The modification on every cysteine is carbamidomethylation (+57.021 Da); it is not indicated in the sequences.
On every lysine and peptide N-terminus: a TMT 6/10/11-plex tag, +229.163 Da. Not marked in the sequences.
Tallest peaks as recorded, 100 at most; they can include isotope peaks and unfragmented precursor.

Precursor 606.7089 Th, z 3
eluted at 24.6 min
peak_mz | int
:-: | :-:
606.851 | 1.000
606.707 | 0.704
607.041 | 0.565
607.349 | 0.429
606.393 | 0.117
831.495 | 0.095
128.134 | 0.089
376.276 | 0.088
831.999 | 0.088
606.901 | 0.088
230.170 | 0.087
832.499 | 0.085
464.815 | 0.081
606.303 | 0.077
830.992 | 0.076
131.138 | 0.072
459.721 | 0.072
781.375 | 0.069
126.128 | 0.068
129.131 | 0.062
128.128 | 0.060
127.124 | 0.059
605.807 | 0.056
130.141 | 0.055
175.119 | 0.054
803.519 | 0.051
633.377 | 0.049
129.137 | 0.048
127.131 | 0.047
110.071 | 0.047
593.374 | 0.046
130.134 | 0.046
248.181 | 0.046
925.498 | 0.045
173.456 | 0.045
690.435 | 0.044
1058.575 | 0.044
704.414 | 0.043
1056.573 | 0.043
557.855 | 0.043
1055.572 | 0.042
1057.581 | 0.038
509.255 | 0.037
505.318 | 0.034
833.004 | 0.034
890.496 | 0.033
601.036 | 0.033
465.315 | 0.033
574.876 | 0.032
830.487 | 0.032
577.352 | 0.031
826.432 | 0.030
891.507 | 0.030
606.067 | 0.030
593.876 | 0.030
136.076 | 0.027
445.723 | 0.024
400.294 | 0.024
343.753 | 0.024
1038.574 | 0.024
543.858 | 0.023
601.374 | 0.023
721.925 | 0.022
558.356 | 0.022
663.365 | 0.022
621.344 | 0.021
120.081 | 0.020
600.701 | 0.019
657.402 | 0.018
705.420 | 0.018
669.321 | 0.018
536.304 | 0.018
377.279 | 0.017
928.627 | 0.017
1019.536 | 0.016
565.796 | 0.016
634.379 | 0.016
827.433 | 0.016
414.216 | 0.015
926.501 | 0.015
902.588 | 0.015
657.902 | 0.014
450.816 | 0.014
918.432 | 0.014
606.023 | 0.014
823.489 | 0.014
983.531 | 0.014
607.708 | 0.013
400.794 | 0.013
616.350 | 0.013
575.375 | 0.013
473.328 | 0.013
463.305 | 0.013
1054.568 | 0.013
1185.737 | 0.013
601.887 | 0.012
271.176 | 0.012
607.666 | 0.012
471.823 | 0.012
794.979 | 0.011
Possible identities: {"KVLEWAQEK": "99%"}
PTMs: only the fixed ones
Precursor mass error: +1.6 ppm
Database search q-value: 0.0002
Taxon: Homo sapiens
Neutral mass: 1817.105 Da
Stretches of unproven order: none
Peaks accounted for: 376.28 = y1 | 505.32 = y2 | 633.38 = y3 | 704.41 = y4 | 890.50 = y5 | 1019.54 = y6 | 616.35 = y8²⁺ | 343.75 = b2²⁺ | 400.29 = b3²⁺ | 928.63 = b4 | 464.82 = b4²⁺ | 557.86 = b5²⁺ | 1185.74 = b6 | 593.37 = b6²⁺ | 657.40 = b7²⁺ | 721.93 = b8²⁺ | 600.70 = p-H2O³⁺ | 601.04 = p-NH3³⁺ | 606.71 = p³⁺ | 230.17 = cleaved tag | 126.13 = reporter | 127.12 = reporter | 127.13 = reporter | 128.13 = reporter | 128.13 = reporter | 129.13 = reporter | 129.14 = reporter | 130.13 = reporter | 130.14 = reporter | 131.14 = reporter | 377.28 = y1 13C | 400.79 = b3²⁺ 13C | 465.32 = b4²⁺ 13C | 558.36 = b5²⁺ 13C | 593.88 = b6²⁺ 13C | 601.37 = p-NH3³⁺ 13C | 607.04 = p³⁺ 13C | 634.38 = y3 13C | 657.90 = b7²⁺ 13C | 705.42 = y4 13C | 891.51 = y5 13C

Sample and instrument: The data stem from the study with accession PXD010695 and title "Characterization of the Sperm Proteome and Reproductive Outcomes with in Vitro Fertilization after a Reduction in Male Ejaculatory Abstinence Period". Organism of origin: Homo sapiens. The sample: material: sperm from semen; clinical group: normal. Proteins were proteolysed with trypsin. MS instrument: Orbitrap Fusion | fragmentation: HCD.